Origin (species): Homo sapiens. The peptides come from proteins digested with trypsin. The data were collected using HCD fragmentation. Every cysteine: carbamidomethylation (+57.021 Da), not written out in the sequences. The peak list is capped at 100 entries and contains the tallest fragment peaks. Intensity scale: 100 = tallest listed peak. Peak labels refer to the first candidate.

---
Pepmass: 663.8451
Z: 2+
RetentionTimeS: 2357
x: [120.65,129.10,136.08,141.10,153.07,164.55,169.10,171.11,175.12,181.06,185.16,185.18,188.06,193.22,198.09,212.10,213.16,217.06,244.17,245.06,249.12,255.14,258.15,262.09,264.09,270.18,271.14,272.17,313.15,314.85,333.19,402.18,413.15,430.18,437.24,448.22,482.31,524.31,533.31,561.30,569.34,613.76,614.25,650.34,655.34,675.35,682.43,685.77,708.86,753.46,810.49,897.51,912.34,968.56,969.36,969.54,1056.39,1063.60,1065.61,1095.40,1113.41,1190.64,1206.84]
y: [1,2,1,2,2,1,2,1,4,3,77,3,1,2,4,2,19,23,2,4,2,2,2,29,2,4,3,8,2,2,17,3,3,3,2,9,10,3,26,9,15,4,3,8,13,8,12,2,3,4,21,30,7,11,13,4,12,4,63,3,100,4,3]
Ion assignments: 175.12 y1, 272.17 y2, 482.31 y4, 569.34 y5, 682.43 y6, 753.46 y7, 810.49 y8, 897.51 y9, 968.56 y10, 1065.61 y11, 533.31 y11(2+), 262.09 b2, 430.18 b4, 255.14 y2-17, 198.09 b2-64, 245.06 b2-17, 413.15 b4-17, 402.18 a4, 655.34 parent-17(2+), 141.10 PA-28 internal, 169.10 PA internal, 313.15 PASG internal
ID: M[Oxidation]NPASGALSPLPR
Confidence: very high
Chemical formula: C56H95N17O18S
Precursor error: -0.4 ppm
Share of listed intensity explained: 42%
Source protein: AMMECR1-like protein (AMMECR1L, Q6DCA0)
Protein positions: 79-91
Measured neutral mass: 1325.676 Da